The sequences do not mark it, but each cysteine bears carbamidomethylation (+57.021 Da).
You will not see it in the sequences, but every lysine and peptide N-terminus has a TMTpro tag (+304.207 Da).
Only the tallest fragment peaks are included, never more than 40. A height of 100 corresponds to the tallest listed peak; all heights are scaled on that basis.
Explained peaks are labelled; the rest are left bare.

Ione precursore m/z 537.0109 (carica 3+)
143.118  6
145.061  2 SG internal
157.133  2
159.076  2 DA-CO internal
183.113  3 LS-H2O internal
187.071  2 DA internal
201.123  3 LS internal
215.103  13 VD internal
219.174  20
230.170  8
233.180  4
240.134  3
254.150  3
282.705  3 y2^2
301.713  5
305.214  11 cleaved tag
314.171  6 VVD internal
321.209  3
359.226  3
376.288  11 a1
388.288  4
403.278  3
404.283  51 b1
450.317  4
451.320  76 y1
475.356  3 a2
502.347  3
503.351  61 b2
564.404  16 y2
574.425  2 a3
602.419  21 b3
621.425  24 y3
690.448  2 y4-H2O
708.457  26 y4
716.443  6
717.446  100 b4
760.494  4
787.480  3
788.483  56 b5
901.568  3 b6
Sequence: VVVDALSGLK, probability 99%
Theoretical neutral mass: 1608.0107 Da
Bonds covered: 9 of 9
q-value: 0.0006
Protein match: Creatine kinase U-type, mitochondrial (CKMT1A, P12532)
Location: 190-199
Residues the ladder does not order: none

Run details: Sample source (organism): Homo sapiens. Recorded for this sample: strain: PC3; fraction: 18. The protein sample was treated with trypsin for digestion. Spectra were recorded on Q Exactive using HCD fragmentation.